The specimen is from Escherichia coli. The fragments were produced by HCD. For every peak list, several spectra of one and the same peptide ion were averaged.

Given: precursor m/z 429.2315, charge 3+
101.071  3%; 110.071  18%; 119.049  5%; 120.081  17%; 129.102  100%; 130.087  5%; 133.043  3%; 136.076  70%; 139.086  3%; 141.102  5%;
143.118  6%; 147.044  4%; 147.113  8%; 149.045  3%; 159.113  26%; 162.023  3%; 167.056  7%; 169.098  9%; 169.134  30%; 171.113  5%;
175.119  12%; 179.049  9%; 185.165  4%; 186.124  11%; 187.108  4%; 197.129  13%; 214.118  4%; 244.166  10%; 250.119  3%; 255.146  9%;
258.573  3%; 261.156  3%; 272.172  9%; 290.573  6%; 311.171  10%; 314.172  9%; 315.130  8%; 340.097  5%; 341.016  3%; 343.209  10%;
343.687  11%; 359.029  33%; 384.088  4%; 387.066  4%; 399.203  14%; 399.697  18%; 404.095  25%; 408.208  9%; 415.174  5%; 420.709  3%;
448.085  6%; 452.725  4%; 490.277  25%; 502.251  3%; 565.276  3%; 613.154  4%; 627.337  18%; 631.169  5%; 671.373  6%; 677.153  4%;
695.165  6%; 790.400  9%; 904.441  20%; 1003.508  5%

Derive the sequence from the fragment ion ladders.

The neutral mass of the precursor (m/z 429.2315, 3+) is 1284.673 Da.

Starting from water plus a proton (19.018), the y series reads from the C-terminus:
y1 175.119: +156.101 = R
y2 272.172: +97.053 = P
y3 343.209: +71.037 = A
y4 490.277: +147.068 = F
y5 627.337: +137.060 = H
y6 790.400: +163.063 = Y
y7 904.441: +114.041 = N
y8 1003.508: +99.067 = V
Difference between MH+ and the last y ion: 282.17 = residues not identified by this step

These singly charged ions give only part of the sequence: {282.17}VNYHFAPR.

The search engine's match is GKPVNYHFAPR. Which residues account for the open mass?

282.17 Da is GKP, whose residues add up to 282.169.
Total: 1284.673 Da calculated, 1284.673 Da from the precursor.

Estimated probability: 0.99
Assigned peaks: 136.076 -> Y immonium; 490.277 -> y4; 904.441 -> y7; 110.071 -> H immonium; 627.337 -> y5; 120.081 -> F immonium; 175.119 -> y1; 186.124 -> b2; 311.171 -> PVN internal; 343.209 -> y3; 314.172 -> y5^2; 169.098 -> b2-NH3; 255.146 -> y2-NH3; 790.400 -> y6; 272.172 -> y2; 1003.508 -> y8; 415.174 -> NYH internal; 452.725 -> y7^2